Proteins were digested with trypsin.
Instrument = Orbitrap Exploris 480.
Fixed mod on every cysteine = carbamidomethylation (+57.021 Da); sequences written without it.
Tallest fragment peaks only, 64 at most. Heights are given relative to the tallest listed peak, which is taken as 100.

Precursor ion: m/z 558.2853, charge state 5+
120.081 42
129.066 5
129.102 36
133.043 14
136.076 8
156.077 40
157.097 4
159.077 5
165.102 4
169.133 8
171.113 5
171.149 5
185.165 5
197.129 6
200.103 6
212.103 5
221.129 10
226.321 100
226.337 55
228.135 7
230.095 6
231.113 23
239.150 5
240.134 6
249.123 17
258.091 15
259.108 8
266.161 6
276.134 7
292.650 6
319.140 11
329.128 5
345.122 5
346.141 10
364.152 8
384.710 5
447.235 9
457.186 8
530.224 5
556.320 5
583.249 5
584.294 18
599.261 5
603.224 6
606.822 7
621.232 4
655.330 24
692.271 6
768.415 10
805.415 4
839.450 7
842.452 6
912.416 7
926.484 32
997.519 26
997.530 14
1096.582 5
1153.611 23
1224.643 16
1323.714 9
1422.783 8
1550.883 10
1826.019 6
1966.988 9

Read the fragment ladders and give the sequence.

Precursor m/z 558.2853, charge 5+, neutral mass 2786.390 Da.

Here is the y series, read from the C-terminus and starting from water plus a proton (19.018):
y1 156.077: +137.059 = H
y2 319.140: +163.063 = Y
y3 447.235: +128.095 = K
y4 584.294: +137.059 = H
y5 655.330: +71.036 = A
y6 768.415: +113.085 = L/I
y7 839.450: +71.035 = A
y8 926.484: +87.034 = S
y9 997.519: +71.035 = A
y10 1096.582: +99.063 = V
y11 1153.611: +57.029 = G
y12 1224.643: +71.032 = A
y13 1323.714: +99.071 = V
y14 1422.783: +99.069 = V
y15 1550.883: +128.100 = K
y17 1826.019: +275.136 = possibly F + Q, or K + M(+15.99) (order not shown)
From the final y ion to the whole peptide (MH+): 961.38 = a gap, not read here

For the b series, read from the N-terminus and start from a proton (1.007):
b ion 364.152: +363.145 = a gap, not read here
b ion 621.232: +257.080 = possibly C(+57.02) + P (order not shown)
b ion 692.271: +71.039 = A

Between the cleavages of b 692.271 and y 1826.019, by the precursor mass: 270.11 = a gap, not read here

From these steps alone: (363.145 Da)(257.080 Da)A(270.11 Da)(275.136 Da)KVVAGVASALAHKYH. I and L are not distinguished.

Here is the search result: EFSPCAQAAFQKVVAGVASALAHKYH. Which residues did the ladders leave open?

EFS accounts for the 363.145 gap (calc. 363.143).
PC[Carbamidomethyl] accounts for the 257.080 gap (calc. 257.083).
QAA accounts for the 270.11 gap (calc. 270.133).
FQ accounts for the 275.136 gap (calc. 275.127).
Whole peptide: calculated 2786.396 Da, measured 2786.390.

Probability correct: 0.99
Peak assignments: {"y1": 156.077, "y2": 319.140, "y3": 447.235, "y4": 584.294, "y4^2": 292.650, "y5": 655.330, "y6": 768.415, "y6^2": 384.710, "y7": 839.450, "y8": 926.484, "y9": 997.519, "y10": 1096.582, "y11": 1153.611, "y12": 1224.643, "y13": 1323.714, "y14": 1422.783, "y15": 1550.883, "y17": 1826.019, "b3": 364.152, "b5": 621.232, "b6": 692.271, "b2-H2O": 259.108, "b3-H2O": 346.141, "b5-H2O": 603.224, "a2": 249.123, "AG internal": 129.066, "GV-CO internal": 129.102, "GV internal": 157.097, "AS internal": 159.077, "VA internal": 171.113, "AQ internal": 200.103, "VAG internal": 228.135, "PC-CO internal": 230.095, "PC internal": 258.091, "HK internal": 266.161, "FQ internal": 276.134, "PCA internal": 329.128, "SPC internal": 345.122, "PCAQ internal": 457.186, "PCAQAA internal": 599.261, "imm F": 120.081, "imm C(cam)": 133.043, "imm Y": 136.076}